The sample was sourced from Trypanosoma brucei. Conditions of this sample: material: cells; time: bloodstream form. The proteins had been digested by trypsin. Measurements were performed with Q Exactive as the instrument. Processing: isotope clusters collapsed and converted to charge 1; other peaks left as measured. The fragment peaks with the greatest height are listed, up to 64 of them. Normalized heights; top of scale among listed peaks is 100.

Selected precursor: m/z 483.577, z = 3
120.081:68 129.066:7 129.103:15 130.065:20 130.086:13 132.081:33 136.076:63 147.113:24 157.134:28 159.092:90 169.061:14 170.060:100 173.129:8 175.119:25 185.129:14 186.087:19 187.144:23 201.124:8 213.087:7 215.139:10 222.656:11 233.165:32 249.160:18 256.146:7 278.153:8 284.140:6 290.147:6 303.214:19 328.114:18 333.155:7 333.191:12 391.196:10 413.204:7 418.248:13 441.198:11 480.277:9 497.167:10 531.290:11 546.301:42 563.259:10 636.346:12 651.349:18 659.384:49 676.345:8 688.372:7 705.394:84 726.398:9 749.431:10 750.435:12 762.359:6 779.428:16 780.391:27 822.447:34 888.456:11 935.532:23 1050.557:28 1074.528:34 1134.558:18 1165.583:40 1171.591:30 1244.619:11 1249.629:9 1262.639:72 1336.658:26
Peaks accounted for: 129.103 (y1-H2O+), 130.086 (y1-NH3+), 136.076 (Imm-Y), 147.113 (y1+), 159.092 (Imm-W), 256.146 (a2+), 284.140 (b2+), 303.214 (y2+), 328.114 (internal PN[Deamidated]D), 441.198 (internal PN[Deamidated]DL), 497.167 (b4-NH3+), 546.301 (y4+), 659.384 (y5+), 822.447 (y6+), 935.532 (y7+), 1050.557 (y8+), 1165.583 (y9+), 1244.619 (y10-H2O+), 1262.639 (y10+)
Best candidate: WPN[Deamidated]DLYLQDRK
How sure: near certain
Formula: C66H97N17O20
Bond coverage: 9 of 10
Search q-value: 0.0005
Source protein: Bifunctional ligase/repressor BirA (birA, P06709)
Order taken from the database: Q8-D9